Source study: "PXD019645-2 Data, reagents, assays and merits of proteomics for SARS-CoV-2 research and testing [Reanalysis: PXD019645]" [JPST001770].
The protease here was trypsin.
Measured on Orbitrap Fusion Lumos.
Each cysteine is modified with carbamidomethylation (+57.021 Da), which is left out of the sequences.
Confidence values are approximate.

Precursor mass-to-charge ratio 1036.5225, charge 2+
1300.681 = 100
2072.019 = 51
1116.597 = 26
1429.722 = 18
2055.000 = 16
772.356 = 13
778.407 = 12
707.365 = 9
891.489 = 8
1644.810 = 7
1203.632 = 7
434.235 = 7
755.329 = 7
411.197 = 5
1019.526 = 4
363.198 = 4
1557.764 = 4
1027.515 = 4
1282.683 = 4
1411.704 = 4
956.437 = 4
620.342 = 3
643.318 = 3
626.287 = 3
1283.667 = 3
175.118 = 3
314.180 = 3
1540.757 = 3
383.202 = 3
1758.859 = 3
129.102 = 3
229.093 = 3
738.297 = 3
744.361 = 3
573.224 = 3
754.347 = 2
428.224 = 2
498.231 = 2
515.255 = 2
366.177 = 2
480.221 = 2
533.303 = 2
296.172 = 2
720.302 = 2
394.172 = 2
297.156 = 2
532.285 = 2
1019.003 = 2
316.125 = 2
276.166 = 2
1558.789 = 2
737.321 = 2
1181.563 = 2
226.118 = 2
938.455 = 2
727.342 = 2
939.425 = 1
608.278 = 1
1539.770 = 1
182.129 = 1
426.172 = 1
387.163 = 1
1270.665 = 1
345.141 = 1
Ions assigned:
175.118  y1 +R
276.166  y2 +T
363.198  y3 +S
434.235  y4 +A
533.303  y5 +V
620.342  y6 +S
707.365  y7 +S
778.407  y8 +A
891.489  y9 +L
1116.597  y11 +PQ
1203.632  y12 +S
1300.681  y13 +P
1429.722  y14 +E
1557.764  y15 +Q
1644.810  y16 +S
1758.859  y17 +N
314.180  b3 +KAN
428.224  b4 +N
515.255  b5 +S
643.318  b6 +Q
772.356  b7 +E
956.437  b9 +PS
1181.563  b11 +PQ
1282.683  y13-18
1283.667  y13-17
1411.704  y14-18
1540.757  y15-17
182.129  b2-18
296.172  b3-18
297.156  b3-17
411.197  b4-17
498.231  b5-17
626.287  b6-17
754.347  b7-18
755.329  b7-17
939.425  b9-17
744.361  a7
1027.515  p-18^2
2072.019  p
226.118  PQ internal
229.093  NN internal
316.125  NNS internal
345.141  SQE internal
387.163  ANNS internal
Shortlist:
1. KANNSQEPSPQLASSVASTR | 99%
Formula: C84H142N28O33
Observed mass: 2071.030 Da